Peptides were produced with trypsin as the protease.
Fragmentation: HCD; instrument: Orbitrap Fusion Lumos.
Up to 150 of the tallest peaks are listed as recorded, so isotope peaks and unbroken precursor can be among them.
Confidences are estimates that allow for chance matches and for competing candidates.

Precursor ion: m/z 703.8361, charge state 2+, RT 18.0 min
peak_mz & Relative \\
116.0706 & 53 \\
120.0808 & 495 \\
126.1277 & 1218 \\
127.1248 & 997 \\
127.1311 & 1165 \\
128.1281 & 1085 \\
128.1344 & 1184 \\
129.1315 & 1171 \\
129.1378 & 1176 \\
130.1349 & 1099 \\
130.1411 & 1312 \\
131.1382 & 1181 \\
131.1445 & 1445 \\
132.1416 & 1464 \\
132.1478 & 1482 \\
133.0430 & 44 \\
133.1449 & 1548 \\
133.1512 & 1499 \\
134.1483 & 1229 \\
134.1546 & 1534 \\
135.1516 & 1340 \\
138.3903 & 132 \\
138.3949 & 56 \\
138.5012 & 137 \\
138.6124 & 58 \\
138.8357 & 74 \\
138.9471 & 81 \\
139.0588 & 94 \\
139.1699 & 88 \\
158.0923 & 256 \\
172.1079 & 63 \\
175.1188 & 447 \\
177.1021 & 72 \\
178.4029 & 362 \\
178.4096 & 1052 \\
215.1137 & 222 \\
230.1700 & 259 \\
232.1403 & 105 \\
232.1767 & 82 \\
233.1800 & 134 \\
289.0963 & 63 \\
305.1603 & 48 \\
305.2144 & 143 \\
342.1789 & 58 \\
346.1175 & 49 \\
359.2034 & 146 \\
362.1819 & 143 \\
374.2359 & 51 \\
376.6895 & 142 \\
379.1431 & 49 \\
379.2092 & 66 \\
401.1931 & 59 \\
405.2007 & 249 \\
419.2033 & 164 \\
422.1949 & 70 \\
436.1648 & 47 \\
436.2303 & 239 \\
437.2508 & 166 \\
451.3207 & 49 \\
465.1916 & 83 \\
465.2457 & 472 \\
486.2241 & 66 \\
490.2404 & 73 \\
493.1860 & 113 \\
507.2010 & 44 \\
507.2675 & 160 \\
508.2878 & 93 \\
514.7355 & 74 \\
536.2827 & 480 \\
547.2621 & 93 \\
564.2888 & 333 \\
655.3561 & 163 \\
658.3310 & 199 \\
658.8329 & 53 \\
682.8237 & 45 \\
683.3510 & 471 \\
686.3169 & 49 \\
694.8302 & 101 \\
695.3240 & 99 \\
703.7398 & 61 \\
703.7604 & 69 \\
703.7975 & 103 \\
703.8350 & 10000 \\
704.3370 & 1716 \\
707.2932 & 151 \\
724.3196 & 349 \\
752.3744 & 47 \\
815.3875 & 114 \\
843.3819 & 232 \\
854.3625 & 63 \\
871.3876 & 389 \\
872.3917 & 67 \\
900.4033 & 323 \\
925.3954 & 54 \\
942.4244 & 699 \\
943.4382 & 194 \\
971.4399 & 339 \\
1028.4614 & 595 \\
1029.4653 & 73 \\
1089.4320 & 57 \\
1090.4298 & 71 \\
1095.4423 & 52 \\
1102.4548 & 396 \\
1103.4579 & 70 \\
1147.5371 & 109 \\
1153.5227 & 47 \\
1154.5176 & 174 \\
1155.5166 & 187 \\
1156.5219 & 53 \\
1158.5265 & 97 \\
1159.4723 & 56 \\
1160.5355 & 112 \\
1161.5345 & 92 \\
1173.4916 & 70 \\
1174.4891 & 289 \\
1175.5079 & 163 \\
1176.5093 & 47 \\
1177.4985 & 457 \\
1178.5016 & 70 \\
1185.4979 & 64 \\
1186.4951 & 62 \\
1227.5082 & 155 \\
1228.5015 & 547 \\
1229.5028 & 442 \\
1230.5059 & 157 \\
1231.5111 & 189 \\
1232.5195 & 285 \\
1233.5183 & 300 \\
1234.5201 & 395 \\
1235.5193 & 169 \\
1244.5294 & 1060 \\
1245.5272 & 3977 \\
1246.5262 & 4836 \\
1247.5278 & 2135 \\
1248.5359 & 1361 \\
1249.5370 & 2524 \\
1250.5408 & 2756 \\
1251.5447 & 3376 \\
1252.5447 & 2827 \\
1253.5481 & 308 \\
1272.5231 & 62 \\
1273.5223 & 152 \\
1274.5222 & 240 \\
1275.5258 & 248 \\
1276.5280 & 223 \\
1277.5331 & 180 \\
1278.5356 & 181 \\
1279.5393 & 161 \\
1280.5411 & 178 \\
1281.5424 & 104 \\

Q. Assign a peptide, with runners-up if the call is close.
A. (+304.21)-C(+57.02)AFC(+57.02)GAGFGR
Certainty: secure

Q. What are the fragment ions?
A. 703.8350 parent(2+), 704.3370 parent(2+) 13C, 133.1449 tag reporter, 134.1546 tag reporter, 133.1512 tag reporter, 132.1478 tag reporter, 132.1416 tag reporter, 131.1445 tag reporter, 135.1516 tag reporter, 130.1411 tag reporter, 134.1483 tag reporter, 126.1277 tag reporter, 128.1344 tag reporter, 131.1382 tag reporter, 129.1378 tag reporter, 129.1315 tag reporter, 127.1311 tag reporter, 130.1349 tag reporter, 128.1281 tag reporter, 127.1248 tag reporter, 942.4244 y9, 1028.4614 b7, 120.0808 F immonium, 536.2827 b2, 465.2457 b1, 683.3510 b3, 175.1188 y1, 871.3876 y8, 724.3196 y7, 971.4399 b6, 564.2888 y6, 900.4033 b5, 158.0923 y1-NH3, 436.2303 y4, 843.3819 b4, 215.1137 y2-NH3, 437.2508 a1, 419.2033 y4-NH3, 655.3561 a3, 507.2675 y5, 707.2932 y7-NH3, 362.1819 y3-NH3, 305.2144 intact tag, 815.3875 a4, 232.1403 y2, 694.8302 parent-H2O(2+), 508.2878 a2, 547.2621 y6-NH3, 490.2404 y5-NH3, 1029.4653 b7 13C, 872.3917 y8 13C, 379.2092 y3, 289.0963 int(C(+57.02)GA), 854.3625 y8-NH3, 925.3954 y9-NH3, 379.1431 int(AFC(+57.02)), 346.1175 int(C(+57.02)GAG), 436.1648 int(AFC(+57.02)G), 133.0430 C(cam) immonium

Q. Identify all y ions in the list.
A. y1, y2, y3, y4, y5, y6, y7, y8 and y9.